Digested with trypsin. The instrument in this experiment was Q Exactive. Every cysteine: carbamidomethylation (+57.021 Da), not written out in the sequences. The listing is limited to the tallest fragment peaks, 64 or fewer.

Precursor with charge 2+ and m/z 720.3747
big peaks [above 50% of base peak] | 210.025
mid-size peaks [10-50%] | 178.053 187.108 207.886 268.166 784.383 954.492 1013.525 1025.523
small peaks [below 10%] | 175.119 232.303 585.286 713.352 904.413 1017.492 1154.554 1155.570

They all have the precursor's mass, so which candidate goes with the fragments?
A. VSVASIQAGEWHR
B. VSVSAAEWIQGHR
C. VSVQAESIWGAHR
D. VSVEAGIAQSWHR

Which one? D, VSVEAGIAQSWHR.

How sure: 0.99
Fragment matches:
mz,ion
1025.523,y(9)
954.492,y(8)
784.383,y(6)
187.108,b(2)
268.166,b(3)-H2O
585.286,y(4)
713.352,y(5)
1154.554,y(10)
175.119,y(1)